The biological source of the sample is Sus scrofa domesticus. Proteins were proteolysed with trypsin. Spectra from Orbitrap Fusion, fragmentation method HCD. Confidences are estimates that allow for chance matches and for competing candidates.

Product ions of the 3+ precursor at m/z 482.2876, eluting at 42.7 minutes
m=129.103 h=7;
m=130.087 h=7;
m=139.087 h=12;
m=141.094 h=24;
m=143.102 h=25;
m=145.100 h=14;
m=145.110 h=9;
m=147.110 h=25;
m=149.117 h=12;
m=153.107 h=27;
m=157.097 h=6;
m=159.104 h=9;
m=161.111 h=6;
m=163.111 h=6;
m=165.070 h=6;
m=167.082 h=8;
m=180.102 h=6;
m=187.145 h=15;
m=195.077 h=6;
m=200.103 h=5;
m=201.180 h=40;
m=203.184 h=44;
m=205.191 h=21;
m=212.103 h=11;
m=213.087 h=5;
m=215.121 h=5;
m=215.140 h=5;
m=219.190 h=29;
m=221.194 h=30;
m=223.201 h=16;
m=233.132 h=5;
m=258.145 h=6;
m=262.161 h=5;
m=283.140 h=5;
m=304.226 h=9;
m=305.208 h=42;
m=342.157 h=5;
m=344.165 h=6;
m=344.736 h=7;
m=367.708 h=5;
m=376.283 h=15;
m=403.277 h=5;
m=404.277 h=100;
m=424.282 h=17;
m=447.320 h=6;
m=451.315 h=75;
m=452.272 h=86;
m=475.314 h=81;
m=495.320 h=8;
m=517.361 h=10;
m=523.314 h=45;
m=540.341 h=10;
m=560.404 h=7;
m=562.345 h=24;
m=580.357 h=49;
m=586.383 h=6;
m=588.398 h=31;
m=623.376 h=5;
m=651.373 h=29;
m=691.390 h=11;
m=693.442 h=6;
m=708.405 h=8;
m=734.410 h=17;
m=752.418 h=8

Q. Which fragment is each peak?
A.
ion	m/z
y1	451.315
y2	580.357
y3	693.442
b2	523.314
b3	651.373
b4	752.418
y2-H2O	562.345
b4-H2O	734.410
a1	424.282
a2	495.320
a3	623.376

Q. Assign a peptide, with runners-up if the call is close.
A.
  (+304.21)-FAQTLEK(+304.21) (confident)

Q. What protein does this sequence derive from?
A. Isocitrate dehydrogenase [NADP], mitochondrial (IDH2, P33198), residues 363 to 369 (shared; other genes: 4).